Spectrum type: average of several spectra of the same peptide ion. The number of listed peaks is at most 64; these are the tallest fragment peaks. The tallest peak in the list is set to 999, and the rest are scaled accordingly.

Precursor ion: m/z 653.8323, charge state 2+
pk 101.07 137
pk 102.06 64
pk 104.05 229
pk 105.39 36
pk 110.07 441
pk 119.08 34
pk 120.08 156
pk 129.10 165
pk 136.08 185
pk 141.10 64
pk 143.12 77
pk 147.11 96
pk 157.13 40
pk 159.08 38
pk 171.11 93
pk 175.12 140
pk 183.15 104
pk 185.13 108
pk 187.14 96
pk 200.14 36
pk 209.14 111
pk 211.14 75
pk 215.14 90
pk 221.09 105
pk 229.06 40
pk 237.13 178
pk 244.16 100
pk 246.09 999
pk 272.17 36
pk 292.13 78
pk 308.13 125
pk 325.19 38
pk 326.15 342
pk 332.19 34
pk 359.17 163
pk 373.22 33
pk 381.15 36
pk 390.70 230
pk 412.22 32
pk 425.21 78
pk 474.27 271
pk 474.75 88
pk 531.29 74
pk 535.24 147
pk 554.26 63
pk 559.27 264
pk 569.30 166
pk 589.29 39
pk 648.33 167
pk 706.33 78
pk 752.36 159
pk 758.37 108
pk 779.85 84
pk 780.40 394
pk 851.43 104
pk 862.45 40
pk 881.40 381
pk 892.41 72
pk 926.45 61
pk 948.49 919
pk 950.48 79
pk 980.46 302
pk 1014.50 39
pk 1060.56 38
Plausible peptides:
  MNLPAPNPEAPR, probability 99%
Molecular formula: C56H91N17O17S
Matched intensity: 39%
Cleavages seen: 7 of 11
From protein: Acetyl-coenzyme A carboxylase carboxyl transferase subunit beta (accD, P0A9Q5)
Protein's organism: Escherichia coli
Explained peaks: imm. E 102.06; imm. M 104.05; y1 175.12; b2-NH3 229.06; b2 246.09; y2 272.17; internal-NLP 325.19; b3 359.17; y7++ 390.70; y9++ 474.75; y10++ 531.29; y5 569.30; y7 780.40; y8 851.43; y9 948.49

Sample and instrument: This sample is of Escherichia coli origin. Fragmentation by HCD.